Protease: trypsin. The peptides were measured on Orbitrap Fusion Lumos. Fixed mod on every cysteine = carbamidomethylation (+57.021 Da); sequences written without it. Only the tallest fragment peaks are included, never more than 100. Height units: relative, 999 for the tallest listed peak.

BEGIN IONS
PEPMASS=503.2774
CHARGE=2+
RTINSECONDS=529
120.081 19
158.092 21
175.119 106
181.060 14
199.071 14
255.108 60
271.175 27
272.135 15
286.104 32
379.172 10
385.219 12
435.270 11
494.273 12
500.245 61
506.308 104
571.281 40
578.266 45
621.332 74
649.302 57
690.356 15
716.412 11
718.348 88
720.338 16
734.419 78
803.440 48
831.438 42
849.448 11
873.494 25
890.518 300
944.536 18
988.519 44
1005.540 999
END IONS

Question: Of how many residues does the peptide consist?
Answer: Number of residues: 8.

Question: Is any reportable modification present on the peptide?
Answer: Modifications to report: none.

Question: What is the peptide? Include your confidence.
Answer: DRIDAFLR
Estimated probability: 99%

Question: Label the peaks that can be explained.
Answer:
imm. F: 120.081
y1-NH3: 158.092
y1: 175.119
b2-NH3: 255.108
y2-NH3: 271.175
b2: 272.135
b3: 385.219
y3: 435.270
parent-H2O²⁺: 494.273
b4: 500.245
y4: 506.308
b5: 571.281
y5: 621.332
a6: 690.356
y6-H2O: 716.412
b6: 718.348
y6: 734.419
a7: 803.440
b7: 831.438
y7-NH3: 873.494
y7: 890.518
parent: 1005.540